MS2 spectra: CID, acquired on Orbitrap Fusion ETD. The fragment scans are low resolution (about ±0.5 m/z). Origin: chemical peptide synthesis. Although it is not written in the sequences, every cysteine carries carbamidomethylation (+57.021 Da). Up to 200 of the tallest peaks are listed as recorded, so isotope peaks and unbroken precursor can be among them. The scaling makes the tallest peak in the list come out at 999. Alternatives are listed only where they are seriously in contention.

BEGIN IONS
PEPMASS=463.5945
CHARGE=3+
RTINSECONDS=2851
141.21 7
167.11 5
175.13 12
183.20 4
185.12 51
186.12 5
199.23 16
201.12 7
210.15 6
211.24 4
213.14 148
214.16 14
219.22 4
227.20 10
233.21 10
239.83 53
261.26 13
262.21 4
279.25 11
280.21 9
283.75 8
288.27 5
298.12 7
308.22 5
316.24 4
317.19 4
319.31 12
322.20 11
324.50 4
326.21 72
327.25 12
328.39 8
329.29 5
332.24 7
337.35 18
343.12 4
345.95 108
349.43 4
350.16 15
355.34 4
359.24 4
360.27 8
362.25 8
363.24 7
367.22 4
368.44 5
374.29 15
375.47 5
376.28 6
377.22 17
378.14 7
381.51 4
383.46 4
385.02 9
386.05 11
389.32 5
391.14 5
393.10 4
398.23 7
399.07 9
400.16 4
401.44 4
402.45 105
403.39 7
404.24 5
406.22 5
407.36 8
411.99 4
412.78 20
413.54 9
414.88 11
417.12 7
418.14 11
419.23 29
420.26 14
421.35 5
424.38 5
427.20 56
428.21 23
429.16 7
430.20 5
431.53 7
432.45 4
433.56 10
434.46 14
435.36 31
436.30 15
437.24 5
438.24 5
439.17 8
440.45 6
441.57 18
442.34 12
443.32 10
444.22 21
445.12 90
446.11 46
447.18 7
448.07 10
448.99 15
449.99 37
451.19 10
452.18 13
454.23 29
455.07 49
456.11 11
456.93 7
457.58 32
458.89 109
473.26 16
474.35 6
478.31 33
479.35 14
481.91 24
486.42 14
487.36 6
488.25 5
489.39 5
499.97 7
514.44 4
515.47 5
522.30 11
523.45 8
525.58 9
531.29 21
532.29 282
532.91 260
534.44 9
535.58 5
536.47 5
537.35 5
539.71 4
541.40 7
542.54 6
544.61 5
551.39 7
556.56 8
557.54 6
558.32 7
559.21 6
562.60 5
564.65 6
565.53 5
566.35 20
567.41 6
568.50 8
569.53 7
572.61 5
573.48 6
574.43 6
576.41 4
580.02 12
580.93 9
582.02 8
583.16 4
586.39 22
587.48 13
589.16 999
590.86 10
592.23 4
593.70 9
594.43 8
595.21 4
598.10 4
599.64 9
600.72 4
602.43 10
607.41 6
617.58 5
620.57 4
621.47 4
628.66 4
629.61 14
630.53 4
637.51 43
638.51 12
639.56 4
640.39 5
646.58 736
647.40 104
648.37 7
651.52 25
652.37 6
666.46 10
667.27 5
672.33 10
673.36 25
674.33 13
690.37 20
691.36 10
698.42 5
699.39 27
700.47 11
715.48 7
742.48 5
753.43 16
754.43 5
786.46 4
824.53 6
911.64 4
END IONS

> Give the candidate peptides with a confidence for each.
PDLFLLPDRFR, confident

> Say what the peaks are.
m/z 185.12: a2+
m/z 213.14: b2+
m/z 239.83: y3++
m/z 326.21: b3+
m/z 345.95: y5++
m/z 402.45: y6++
m/z 445.12: a4+
m/z 458.89: y7++
m/z 478.31: y3+
m/z 479.35: y3+ iso1
m/z 532.29: y8++
m/z 586.39: b5+
m/z 589.16: y9++
m/z 637.51: y10-H2O++
m/z 646.58: y10++
m/z 673.36: y5-NH3+
m/z 674.33: y5-NH3+ iso1
m/z 699.39: b6+
m/z 700.47: b6+ iso1

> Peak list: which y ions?
y3, y5, y6, y7, y8, y9 and y10.